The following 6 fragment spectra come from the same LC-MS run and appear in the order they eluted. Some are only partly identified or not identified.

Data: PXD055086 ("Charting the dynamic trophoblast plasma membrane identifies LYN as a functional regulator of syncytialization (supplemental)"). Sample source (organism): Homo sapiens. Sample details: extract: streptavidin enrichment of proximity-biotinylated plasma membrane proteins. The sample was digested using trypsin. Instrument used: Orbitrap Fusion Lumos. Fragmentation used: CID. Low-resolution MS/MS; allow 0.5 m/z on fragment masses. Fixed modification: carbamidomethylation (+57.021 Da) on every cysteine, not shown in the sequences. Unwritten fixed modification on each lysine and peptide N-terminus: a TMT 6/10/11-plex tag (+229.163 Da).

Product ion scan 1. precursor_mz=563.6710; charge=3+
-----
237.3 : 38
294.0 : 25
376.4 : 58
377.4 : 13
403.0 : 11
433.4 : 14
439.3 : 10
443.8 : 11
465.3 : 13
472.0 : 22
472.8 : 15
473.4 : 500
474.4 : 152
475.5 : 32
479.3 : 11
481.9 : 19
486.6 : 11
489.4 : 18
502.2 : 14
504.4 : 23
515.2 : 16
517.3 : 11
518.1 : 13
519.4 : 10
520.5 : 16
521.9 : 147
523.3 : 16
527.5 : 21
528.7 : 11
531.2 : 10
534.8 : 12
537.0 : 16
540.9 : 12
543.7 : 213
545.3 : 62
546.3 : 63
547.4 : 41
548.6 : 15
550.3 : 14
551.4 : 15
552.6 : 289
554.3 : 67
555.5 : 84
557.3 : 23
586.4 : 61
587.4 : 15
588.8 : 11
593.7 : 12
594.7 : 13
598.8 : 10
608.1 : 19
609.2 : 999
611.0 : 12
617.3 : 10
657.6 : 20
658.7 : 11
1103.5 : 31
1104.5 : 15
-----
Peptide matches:
#1 LTLADCSLLPK 0.60
#2 something unlisted 0.40
Fragment assignments:
-----
237.3 : 38 [y2++]
294.0 : 25 [y3++]
376.4 : 58 [y1]
377.4 : 13 [y1 isotope]
403.0 : 11 [?]
433.4 : 14 [?]
439.3 : 10 [?]
443.8 : 11 [?]
465.3 : 13 [?]
472.0 : 22 [?]
472.8 : 15 [?]
473.4 : 500 [y2]
474.4 : 152 [y2 isotope]
475.5 : 32 [?]
479.3 : 11 [?]
481.9 : 19 [?]
486.6 : 11 [?]
489.4 : 18 [?]
502.2 : 14 [?]
504.4 : 23 [?]
515.2 : 16 [?]
517.3 : 11 [?]
518.1 : 13 [?]
519.4 : 10 [?]
520.5 : 16 [?]
521.9 : 147 [?]
523.3 : 16 [?]
527.5 : 21 [?]
528.7 : 11 [?]
531.2 : 10 [?]
534.8 : 12 [?]
537.0 : 16 [?]
540.9 : 12 [?]
543.7 : 213 [b8-H2O++ or b8-NH3++]
545.3 : 62 [?]
546.3 : 63 [?]
547.4 : 41 [?]
548.6 : 15 [?]
550.3 : 14 [?]
551.4 : 15 [?]
552.6 : 289 [b8++]
554.3 : 67 [?]
555.5 : 84 [?]
557.3 : 23 [b3]
586.4 : 61 [y3]
587.4 : 15 [y3 isotope]
588.8 : 11 [?]
593.7 : 12 [?]
594.7 : 13 [?]
598.8 : 10 [?]
608.1 : 19 [?]
609.2 : 999 [b9++]
611.0 : 12 [?]
617.3 : 10 [?]
657.6 : 20 [b10++]
658.7 : 11 [?]
1103.5 : 31 [b8]
1104.5 : 15 [b8 isotope]
-----

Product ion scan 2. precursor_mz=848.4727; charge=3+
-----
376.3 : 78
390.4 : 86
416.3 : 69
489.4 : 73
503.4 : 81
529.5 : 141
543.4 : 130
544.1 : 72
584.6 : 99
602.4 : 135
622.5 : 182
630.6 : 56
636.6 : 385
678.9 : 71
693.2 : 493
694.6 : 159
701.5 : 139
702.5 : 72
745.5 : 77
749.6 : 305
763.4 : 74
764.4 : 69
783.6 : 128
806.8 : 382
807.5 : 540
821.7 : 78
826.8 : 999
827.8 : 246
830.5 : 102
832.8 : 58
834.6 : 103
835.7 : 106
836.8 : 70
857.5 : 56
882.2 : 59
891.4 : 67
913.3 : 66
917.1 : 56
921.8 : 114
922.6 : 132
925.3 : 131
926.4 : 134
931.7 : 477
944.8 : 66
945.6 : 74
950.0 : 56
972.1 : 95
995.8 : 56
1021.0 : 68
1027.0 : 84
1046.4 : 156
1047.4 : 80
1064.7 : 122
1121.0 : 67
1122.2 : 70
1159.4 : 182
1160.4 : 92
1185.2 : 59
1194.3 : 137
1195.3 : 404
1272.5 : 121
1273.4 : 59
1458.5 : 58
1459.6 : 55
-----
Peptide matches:
#1 EQNEELNGQIITLSIQGAK 0.90
Molecular formula: C104[13C]8H189N27[15N]2O37
Share of listed intensity explained: 23%
Bonds covered: 5 of 18
From protein: Rab11 family-interacting protein 3 (RAB11FIP3, O75154)
Order taken from the database: E1-Q9, L13-S14, I15-K19
Fragment assignments:
-----
376.3 : 78 [?]
390.4 : 86 [?]
416.3 : 69 [?]
489.4 : 73 [?]
503.4 : 81 [?]
529.5 : 141 [?]
543.4 : 130 [?]
544.1 : 72 [?]
584.6 : 99 [?]
602.4 : 135 [?]
622.5 : 182 [?]
630.6 : 56 [?]
636.6 : 385 [y10++ or b9++]
678.9 : 71 [?]
693.2 : 493 [b10++]
694.6 : 159 [?]
701.5 : 139 [?]
702.5 : 72 [?]
745.5 : 77 [y5]
749.6 : 305 [b11++]
763.4 : 74 [?]
764.4 : 69 [?]
783.6 : 128 [?]
806.8 : 382 [?]
807.5 : 540 [?]
821.7 : 78 [?]
826.8 : 999 [?]
827.8 : 246 [?]
830.5 : 102 [?]
832.8 : 58 [?]
834.6 : 103 [?]
835.7 : 106 [?]
836.8 : 70 [?]
857.5 : 56 [?]
882.2 : 59 [?]
891.4 : 67 [?]
913.3 : 66 [?]
917.1 : 56 [?]
921.8 : 114 [?]
922.6 : 132 [?]
925.3 : 131 [?]
926.4 : 134 [?]
931.7 : 477 [?]
944.8 : 66 [?]
945.6 : 74 [y7]
950.0 : 56 [?]
972.1 : 95 [y16++ or b6]
995.8 : 56 [?]
1021.0 : 68 [?]
1027.0 : 84 [?]
1046.4 : 156 [y8]
1047.4 : 80 [y8 isotope]
1064.7 : 122 [?]
1121.0 : 67 [?]
1122.2 : 70 [?]
1159.4 : 182 [y9]
1160.4 : 92 [y9 isotope]
1185.2 : 59 [?]
1194.3 : 137 [?]
1195.3 : 404 [?]
1272.5 : 121 [y10]
1273.4 : 59 [y10 isotope]
1458.5 : 58 [?]
1459.6 : 55 [?]
-----

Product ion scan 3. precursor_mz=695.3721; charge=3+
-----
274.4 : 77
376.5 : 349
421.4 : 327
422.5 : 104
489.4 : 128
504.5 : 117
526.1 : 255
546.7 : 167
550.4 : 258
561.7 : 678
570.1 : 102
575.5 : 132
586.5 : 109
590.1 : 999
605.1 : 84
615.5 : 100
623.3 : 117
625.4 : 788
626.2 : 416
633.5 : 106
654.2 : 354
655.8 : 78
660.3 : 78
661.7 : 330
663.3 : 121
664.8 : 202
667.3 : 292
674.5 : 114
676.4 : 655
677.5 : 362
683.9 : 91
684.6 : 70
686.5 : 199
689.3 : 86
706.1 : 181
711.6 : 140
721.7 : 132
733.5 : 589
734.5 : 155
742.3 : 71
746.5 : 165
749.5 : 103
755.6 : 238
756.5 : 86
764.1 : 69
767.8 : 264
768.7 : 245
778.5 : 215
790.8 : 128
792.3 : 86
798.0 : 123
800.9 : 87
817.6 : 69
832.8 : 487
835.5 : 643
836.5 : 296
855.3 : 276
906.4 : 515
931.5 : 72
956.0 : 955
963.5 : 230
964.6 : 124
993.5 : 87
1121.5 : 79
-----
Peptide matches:
#1 GVSLFPYGAGAGDLEFVR 0.99
Molecular formula: C94[13C]4H147N22[15N]O27
Share of listed intensity explained: 62%
Bonds covered: 12 of 17
From protein: Mucin-4 (MUC4, Q99102)
Order taken from the database: G1-L4, P6-Y7, G8-A9
Fragment assignments:
-----
274.4 : 77 [y2]
376.5 : 349 [?]
421.4 : 327 [y3]
422.5 : 104 [y3 isotope]
489.4 : 128 [?]
504.5 : 117 [?]
526.1 : 255 [?]
546.7 : 167 [y11++]
550.4 : 258 [y4]
561.7 : 678 [b9++]
570.1 : 102 [?]
575.5 : 132 [?]
586.5 : 109 [b4]
590.1 : 999 [b10++]
605.1 : 84 [?]
615.5 : 100 [?]
623.3 : 117 [?]
625.4 : 788 [b11++]
626.2 : 416 [?]
633.5 : 106 [?]
654.2 : 354 [b12++]
655.8 : 78 [?]
660.3 : 78 [?]
661.7 : 330 [?]
663.3 : 121 [y5]
664.8 : 202 [?]
667.3 : 292 [?]
674.5 : 114 [?]
676.4 : 655 [y13++]
677.5 : 362 [?]
683.9 : 91 [?]
684.6 : 70 [?]
686.5 : 199 [?]
689.3 : 86 [?]
706.1 : 181 [?]
711.6 : 140 [b13++]
721.7 : 132 [?]
733.5 : 589 [b5]
734.5 : 155 [b5 isotope]
742.3 : 71 [?]
746.5 : 165 [?]
749.5 : 103 [?]
755.6 : 238 [?]
756.5 : 86 [?]
764.1 : 69 [?]
767.8 : 264 [b14++]
768.7 : 245 [?]
778.5 : 215 [y6]
790.8 : 128 [?]
792.3 : 86 [?]
798.0 : 123 [?]
800.9 : 87 [?]
817.6 : 69 [y7-H2O]
832.8 : 487 [b15++]
835.5 : 643 [y7]
836.5 : 296 [y7 isotope]
855.3 : 276 [?]
906.4 : 515 [y8]
931.5 : 72 [?]
956.0 : 955 [b17++]
963.5 : 230 [y9]
964.6 : 124 [y9 isotope]
993.5 : 87 [b7]
1121.5 : 79 [b9]
-----

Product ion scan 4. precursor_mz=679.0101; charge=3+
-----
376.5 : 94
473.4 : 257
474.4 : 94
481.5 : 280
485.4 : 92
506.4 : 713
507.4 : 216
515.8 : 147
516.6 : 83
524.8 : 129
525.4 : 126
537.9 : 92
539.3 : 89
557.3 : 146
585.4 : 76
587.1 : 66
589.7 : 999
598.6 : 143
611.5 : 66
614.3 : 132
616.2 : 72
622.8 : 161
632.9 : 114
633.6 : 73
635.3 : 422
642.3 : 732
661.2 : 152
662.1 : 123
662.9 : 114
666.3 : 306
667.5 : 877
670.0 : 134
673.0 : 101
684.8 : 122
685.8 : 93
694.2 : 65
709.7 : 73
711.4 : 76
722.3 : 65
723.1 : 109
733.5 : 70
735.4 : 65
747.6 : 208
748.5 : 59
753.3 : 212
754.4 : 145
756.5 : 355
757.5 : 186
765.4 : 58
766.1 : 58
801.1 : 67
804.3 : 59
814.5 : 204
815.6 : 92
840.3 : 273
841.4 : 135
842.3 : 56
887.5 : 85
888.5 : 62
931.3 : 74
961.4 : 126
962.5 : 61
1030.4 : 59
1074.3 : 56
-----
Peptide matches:
#1 DLVSGLFSFSSCPFSR 0.99
Molecular formula: C89[13C]4H140N21[15N]O27S
Share of listed intensity explained: 51%
Bonds covered: 10 of 15
From protein: Ectonucleoside triphosphate diphosphohydrolase 2 (ENTPD2, Q9Y5L3)
Order taken from the database: D1-V3, S4-G5, P13-F14, S15-R16
Fragment assignments:
-----
376.5 : 94 [?]
473.4 : 257 [?]
474.4 : 94 [?]
481.5 : 280 [?]
485.4 : 92 [y8-H2O++]
506.4 : 713 [y4]
507.4 : 216 [y4 isotope]
515.8 : 147 [b8-H2O++]
516.6 : 83 [?]
524.8 : 129 [b8++]
525.4 : 126 [?]
537.9 : 92 [y9++]
539.3 : 89 [?]
557.3 : 146 [b3]
585.4 : 76 [?]
587.1 : 66 [?]
589.7 : 999 [?]
598.6 : 143 [b9++]
611.5 : 66 [y10++]
614.3 : 132 [?]
616.2 : 72 [?]
622.8 : 161 [?]
632.9 : 114 [b10-H2O++]
633.6 : 73 [?]
635.3 : 422 [?]
642.3 : 732 [b10++]
661.2 : 152 [?]
662.1 : 123 [?]
662.9 : 114 [?]
666.3 : 306 [y5]
667.5 : 877 [y11++]
670.0 : 134 [?]
673.0 : 101 [prec-H2O+++]
684.8 : 122 [?]
685.8 : 93 [?]
694.2 : 65 [?]
709.7 : 73 [?]
711.4 : 76 [?]
722.3 : 65 [?]
723.1 : 109 [?]
733.5 : 70 [?]
735.4 : 65 [y6-H2O]
747.6 : 208 [?]
748.5 : 59 [?]
753.3 : 212 [y6]
754.4 : 145 [?]
756.5 : 355 [b12-H2O++]
757.5 : 186 [?]
765.4 : 58 [b12++]
766.1 : 58 [?]
801.1 : 67 [?]
804.3 : 59 [?]
814.5 : 204 [b6]
815.6 : 92 [b6 isotope]
840.3 : 273 [y7]
841.4 : 135 [y7 isotope]
842.3 : 56 [?]
887.5 : 85 [b14++]
888.5 : 62 [?]
931.3 : 74 [?]
961.4 : 126 [b7]
962.5 : 61 [b7 isotope]
1030.4 : 59 [?]
1074.3 : 56 [?]
-----

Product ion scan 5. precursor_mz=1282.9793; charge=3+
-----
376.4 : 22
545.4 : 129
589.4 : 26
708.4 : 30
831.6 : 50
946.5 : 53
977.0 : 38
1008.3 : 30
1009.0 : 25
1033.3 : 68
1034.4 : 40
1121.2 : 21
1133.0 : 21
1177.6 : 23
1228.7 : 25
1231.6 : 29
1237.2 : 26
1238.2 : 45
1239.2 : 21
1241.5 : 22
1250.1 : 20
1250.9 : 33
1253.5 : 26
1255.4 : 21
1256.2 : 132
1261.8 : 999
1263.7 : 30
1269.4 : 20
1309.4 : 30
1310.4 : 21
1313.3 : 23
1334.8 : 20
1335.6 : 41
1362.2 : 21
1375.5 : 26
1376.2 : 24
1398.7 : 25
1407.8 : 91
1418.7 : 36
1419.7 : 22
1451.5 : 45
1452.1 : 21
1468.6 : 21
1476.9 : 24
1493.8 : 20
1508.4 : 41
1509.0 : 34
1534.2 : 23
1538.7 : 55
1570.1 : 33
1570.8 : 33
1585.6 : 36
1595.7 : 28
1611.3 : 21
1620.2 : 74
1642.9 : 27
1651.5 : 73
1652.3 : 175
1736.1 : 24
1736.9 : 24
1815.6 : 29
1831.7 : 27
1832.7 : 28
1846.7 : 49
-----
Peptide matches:
#1 AEDYPIDLYYLMDLSYSM[Oxidation]KDDLENVK 0.80
#2 AEDYPIDLYYLM[Oxidation]DLSYSMKDDLENVK 0.05
The doubt is over which residue is modified.
From protein: Integrin beta-1 (ITGB1, P05556)
Fragment assignments (top candidate):
-----
376.4 : 22 [y1]
545.4 : 129 [b3]
589.4 : 26 [y3]
708.4 : 30 [b4]
831.6 : 50 [y5]
946.5 : 53 [y6]
977.0 : 38 [?]
1008.3 : 30 [?]
1009.0 : 25 [?]
1033.3 : 68 [b7]
1034.4 : 40 [b7 isotope]
1121.2 : 21 [?]
1133.0 : 21 [?]
1177.6 : 23 [?]
1228.7 : 25 [?]
1231.6 : 29 [?]
1237.2 : 26 [?]
1238.2 : 45 [?]
1239.2 : 21 [?]
1241.5 : 22 [?]
1250.1 : 20 [?]
1250.9 : 33 [?]
1253.5 : 26 [?]
1255.4 : 21 [?]
1256.2 : 132 [?]
1261.8 : 999 [?]
1263.7 : 30 [?]
1269.4 : 20 [?]
1309.4 : 30 [b9]
1310.4 : 21 [b9 isotope]
1313.3 : 23 [?]
1334.8 : 20 [?]
1335.6 : 41 [?]
1362.2 : 21 [?]
1375.5 : 26 [?]
1376.2 : 24 [?]
1398.7 : 25 [?]
1407.8 : 91 [y19++]
1418.7 : 36 [y8]
1419.7 : 22 [y8 isotope]
1451.5 : 45 [?]
1452.1 : 21 [?]
1468.6 : 21 [?]
1476.9 : 24 [?]
1493.8 : 20 [?]
1508.4 : 41 [?]
1509.0 : 34 [?]
1534.2 : 23 [?]
1538.7 : 55 [?]
1570.1 : 33 [?]
1570.8 : 33 [?]
1585.6 : 36 [b11]
1595.7 : 28 [?]
1611.3 : 21 [?]
1620.2 : 74 [?]
1642.9 : 27 [?]
1651.5 : 73 [?]
1652.3 : 175 [?]
1736.1 : 24 [?]
1736.9 : 24 [?]
1815.6 : 29 [?]
1831.7 : 27 [b13]
1832.7 : 28 [b13 isotope]
1846.7 : 49 [?]
-----

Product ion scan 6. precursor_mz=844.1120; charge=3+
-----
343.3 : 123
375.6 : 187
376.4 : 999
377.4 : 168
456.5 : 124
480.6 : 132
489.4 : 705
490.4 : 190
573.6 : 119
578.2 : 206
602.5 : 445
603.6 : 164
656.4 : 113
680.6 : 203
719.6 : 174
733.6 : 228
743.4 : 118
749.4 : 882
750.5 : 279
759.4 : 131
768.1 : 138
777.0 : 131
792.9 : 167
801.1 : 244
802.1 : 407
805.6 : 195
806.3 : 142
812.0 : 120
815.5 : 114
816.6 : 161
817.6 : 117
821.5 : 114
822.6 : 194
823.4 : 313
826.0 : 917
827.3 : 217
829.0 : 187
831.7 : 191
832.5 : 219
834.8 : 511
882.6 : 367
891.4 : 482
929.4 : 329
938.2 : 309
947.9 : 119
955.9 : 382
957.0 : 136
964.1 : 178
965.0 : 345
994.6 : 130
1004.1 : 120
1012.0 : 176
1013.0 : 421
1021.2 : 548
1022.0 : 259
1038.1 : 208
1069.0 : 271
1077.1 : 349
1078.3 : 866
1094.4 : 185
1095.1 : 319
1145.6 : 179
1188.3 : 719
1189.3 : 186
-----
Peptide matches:
#1 SQPPDGAWGEGQNMLMILK 0.90
Molecular formula: C106[13C]8H182N26[15N]2O32S2
Share of listed intensity explained: 25%
Bonds covered: 6 of 18
From protein: Amyloid-beta A4 precursor protein-binding family B member 3 (APBB3, O95704)
Order taken from the database: S1-A7, W8-G11, Q12-L15
Fragment assignments:
-----
343.3 : 123 [?]
375.6 : 187 [?]
376.4 : 999 [y1]
377.4 : 168 [y1 isotope]
456.5 : 124 [?]
480.6 : 132 [?]
489.4 : 705 [y2]
490.4 : 190 [y2 isotope]
573.6 : 119 [?]
578.2 : 206 [?]
602.5 : 445 [y3]
603.6 : 164 [y3 isotope]
656.4 : 113 [b11++]
680.6 : 203 [?]
719.6 : 174 [?]
733.6 : 228 [y4]
743.4 : 118 [?]
749.4 : 882 [?]
750.5 : 279 [?]
759.4 : 131 [?]
768.1 : 138 [?]
777.0 : 131 [?]
792.9 : 167 [?]
801.1 : 244 [?]
802.1 : 407 [?]
805.6 : 195 [?]
806.3 : 142 [?]
812.0 : 120 [?]
815.5 : 114 [?]
816.6 : 161 [?]
817.6 : 117 [?]
821.5 : 114 [?]
822.6 : 194 [?]
823.4 : 313 [?]
826.0 : 917 [?]
827.3 : 217 [?]
829.0 : 187 [?]
831.7 : 191 [?]
832.5 : 219 [?]
834.8 : 511 [?]
882.6 : 367 [b7]
891.4 : 482 [?]
929.4 : 329 [?]
938.2 : 309 [?]
947.9 : 119 [?]
955.9 : 382 [?]
957.0 : 136 [?]
964.1 : 178 [?]
965.0 : 345 [b16++]
994.6 : 130 [?]
1004.1 : 120 [?]
1012.0 : 176 [?]
1013.0 : 421 [?]
1021.2 : 548 [?]
1022.0 : 259 [?]
1038.1 : 208 [?]
1069.0 : 271 [?]
1077.1 : 349 [?]
1078.3 : 866 [b18++]
1094.4 : 185 [?]
1095.1 : 319 [?]
1145.6 : 179 [?]
1188.3 : 719 [?]
1189.3 : 186 [?]
-----